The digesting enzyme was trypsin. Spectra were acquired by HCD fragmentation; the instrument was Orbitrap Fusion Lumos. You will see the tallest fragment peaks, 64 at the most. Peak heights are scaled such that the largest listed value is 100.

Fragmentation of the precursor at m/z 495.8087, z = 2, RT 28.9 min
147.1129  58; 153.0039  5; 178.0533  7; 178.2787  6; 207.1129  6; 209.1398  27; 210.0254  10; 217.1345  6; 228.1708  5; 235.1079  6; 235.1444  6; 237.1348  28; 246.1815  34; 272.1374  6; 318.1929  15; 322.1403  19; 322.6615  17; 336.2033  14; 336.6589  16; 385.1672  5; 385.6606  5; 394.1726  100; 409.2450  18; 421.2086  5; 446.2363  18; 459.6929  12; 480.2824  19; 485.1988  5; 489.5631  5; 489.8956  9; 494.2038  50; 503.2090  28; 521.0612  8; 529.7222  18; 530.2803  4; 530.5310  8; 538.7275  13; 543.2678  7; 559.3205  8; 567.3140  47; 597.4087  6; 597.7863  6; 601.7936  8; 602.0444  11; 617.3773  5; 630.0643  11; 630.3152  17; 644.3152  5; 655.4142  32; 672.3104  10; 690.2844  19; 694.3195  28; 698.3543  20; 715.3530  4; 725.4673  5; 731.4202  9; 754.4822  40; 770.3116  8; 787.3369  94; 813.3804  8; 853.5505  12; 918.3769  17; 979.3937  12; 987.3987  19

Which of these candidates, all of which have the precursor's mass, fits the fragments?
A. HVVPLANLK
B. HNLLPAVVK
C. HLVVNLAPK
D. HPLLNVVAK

Pick A, HVVPLANLK. The matched b and y ions number 9 for A, 3 for B, 2 for C and 2 for D.

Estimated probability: 99%
Interpreted peaks: [(147.1129, "y1"), (655.4142, "y6"), (754.4822, "y7"), (853.5505, "y8"), (237.1348, "b2"), (336.2033, "b3"), (217.1345, "b4^2"), (617.3773, "b6"), (731.4202, "b7"), (318.1929, "b3-H2O"), (209.1398, "a2")]